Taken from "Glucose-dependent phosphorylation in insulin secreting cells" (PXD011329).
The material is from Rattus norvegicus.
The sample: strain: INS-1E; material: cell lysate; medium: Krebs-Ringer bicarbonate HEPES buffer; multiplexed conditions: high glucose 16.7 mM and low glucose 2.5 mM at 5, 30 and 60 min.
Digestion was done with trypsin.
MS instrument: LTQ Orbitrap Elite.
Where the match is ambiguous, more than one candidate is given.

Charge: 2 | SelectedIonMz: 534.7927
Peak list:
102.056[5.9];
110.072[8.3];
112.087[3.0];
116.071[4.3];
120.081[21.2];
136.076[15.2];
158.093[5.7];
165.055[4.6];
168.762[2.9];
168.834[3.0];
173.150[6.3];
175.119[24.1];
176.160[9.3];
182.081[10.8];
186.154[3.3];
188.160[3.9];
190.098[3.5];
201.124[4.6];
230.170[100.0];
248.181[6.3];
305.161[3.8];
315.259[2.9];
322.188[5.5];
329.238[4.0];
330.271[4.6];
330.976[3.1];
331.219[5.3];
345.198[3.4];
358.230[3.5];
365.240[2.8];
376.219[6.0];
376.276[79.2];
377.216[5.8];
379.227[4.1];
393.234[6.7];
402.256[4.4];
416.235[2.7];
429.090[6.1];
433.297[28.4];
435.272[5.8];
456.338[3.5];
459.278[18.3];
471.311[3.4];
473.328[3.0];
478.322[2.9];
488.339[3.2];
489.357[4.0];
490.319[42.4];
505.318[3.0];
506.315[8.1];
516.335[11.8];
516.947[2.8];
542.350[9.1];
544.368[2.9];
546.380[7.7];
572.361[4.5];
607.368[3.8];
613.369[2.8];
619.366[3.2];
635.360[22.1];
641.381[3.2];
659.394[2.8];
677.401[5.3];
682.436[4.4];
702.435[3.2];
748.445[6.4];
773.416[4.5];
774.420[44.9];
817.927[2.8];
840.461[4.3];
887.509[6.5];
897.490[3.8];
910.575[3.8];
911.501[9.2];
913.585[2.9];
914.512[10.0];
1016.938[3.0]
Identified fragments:
136.08,Y immonium
182.08,y1
230.17,intact tag
331.22,b1
402.26,b2
459.28,b3
544.37,a4
572.36,b4
641.38,b5-18
659.39,b5
774.42,b6
887.51,b7
Sequence: [TMT6plex]-TAGLSDLY
Est. probability: 99%
Modified residues: a TMT 6/10/11-plex tag on the N-terminus
Monoisotopic mass: 1067.5702 Da
Intensity explained: 30%
Bonds covered: 7 of 7
Source protein: Tumor susceptibility gene 101 protein (Tsg101, Q6IRE4)
Residues: 384-391
Species: Rattus norvegicus
Observed mass: 1067.571 Da
Order taken from the database: none